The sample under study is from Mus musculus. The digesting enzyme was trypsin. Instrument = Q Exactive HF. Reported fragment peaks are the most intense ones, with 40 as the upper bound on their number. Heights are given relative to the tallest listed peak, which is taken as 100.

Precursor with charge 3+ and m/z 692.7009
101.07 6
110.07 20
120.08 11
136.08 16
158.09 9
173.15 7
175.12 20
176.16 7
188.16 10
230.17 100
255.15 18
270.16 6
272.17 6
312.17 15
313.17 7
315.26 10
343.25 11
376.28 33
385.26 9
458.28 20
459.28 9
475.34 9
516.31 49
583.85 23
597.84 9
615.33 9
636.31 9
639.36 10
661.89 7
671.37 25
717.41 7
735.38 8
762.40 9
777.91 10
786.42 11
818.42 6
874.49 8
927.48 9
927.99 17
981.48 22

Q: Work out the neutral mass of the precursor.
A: The m/z less the proton mass (1.00728), all multiplied by 3, is 2075.081 Da.

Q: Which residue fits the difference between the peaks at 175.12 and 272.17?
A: With a residue mass of 97.05, proline (P) matches the gap of 97.05.

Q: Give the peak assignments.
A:
| m/z | ion |
|---|---|
| 175.12 | y1+ +R |
| 272.17 | y2+ +P |
| 636.31 | y6+ |
| 735.38 | y7+ +V |
| 343.25 | b1+ +(tmt)-I |
| 458.28 | b2+ +D |
| 516.31 | b5++ +K(tmt)TD |
| 597.84 | b6++ +Y |
| 158.09 | y1-NH3+ |
| 255.15 | y2-NH3+ |
| 312.17 | y3-NH3+ |
| 818.42 | y8-CH4SO+ |
| 981.48 | y9-CH4SO+ |
| 315.26 | a1+ |
| 671.37 | p-CH4SO+++ |
| 136.08 | immonium Y |
| 230.17 | tag ion |

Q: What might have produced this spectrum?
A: (tmt)-IDK(tmt)TDYM(ox)VGSYGPR (99%)

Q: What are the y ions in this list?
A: y1, y2, y6 and y7.

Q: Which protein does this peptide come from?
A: Rho GDP-dissociation inhibitor 1 (Arhgdia, Q99PT1), residues 139 to 152.

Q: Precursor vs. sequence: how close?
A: Taking 692.6994 as the calculated m/z, the error equals +2.2 ppm.

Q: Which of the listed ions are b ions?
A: b1, b2, b5 and b6.